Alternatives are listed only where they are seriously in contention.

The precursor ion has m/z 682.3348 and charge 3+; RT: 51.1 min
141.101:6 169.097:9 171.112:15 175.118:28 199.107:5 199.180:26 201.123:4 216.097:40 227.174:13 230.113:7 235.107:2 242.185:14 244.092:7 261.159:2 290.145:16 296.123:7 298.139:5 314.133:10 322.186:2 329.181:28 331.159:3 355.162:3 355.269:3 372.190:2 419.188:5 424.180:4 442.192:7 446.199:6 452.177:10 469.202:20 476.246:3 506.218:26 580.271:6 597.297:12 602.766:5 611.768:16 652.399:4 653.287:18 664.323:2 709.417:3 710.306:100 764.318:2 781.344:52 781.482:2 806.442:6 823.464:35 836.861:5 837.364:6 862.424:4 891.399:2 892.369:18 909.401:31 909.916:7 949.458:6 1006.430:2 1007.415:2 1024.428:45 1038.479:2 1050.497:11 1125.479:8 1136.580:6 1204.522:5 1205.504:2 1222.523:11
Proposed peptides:
  ILKPAEGNPTDQAGFSEDR (high, 99%)
PTMs: none
Chemical formula: C87H137N25O32
Theoretical neutral mass: 2043.9861 Da
Precursor error: -1.7 ppm
Bond coverage: 15 of 18
Source protein: Ankyrin repeat and LEM domain-containing protein 2 (ANKLE2, Q86XL3)
Position in protein: 137-155
Organism: Homo sapiens
Observed mass: 2043.983 Da
Explained peaks: [(141.101, "int. PA-CO"), (169.097, "int. PA"), (171.112, "int. PT-CO"), (175.118, "y1+"), (199.107, "int. PT"), (199.180, "a2+"), (216.097, "int. DQ-CO"), (227.174, "b2+"), (235.107, "int. FS"), (242.185, "int. LK"), (244.092, "int. DQ"), (290.145, "y2+"), (296.123, "int. PTD-H2O"), (298.139, "int. PAE"), (314.133, "int. PTD"), (355.162, "int. PAEG"), (355.269, "b3+"), (419.188, "y3+"), (442.192, "int. PTDQ"), (446.199, "y8-H2O++"), (469.202, "int. PAEGN"), (506.218, "y4+"), (602.766, "y11-H2O++"), (611.768, "y11++"), (652.399, "b6+"), (653.287, "y5+"), (709.417, "b7+"), (710.306, "y6+"), (764.318, "y7-NH3+"), (781.344, "y7+"), (806.442, "b8-NH3+"), (823.464, "b8+"), (836.861, "y16-H2O++"), (837.364, "y16-H2O++ iso1"), (891.399, "y8-H2O+"), (892.369, "y8-NH3+"), (909.401, "y8+"), (909.916, "y17++"), (1024.428, "y9+"), (1125.479, "y10+"), (1136.580, "b11+"), (1204.522, "y11-H2O+"), (1205.504, "y11-NH3+"), (1222.523, "y11+")]

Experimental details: The sample was sourced from Homo sapiens. Sample conditions: material: cultured cells; medium: RPMI 1640 with 10% fetal calf serum. Proteins were digested with trypsin. Precursors were fragmented using HCD.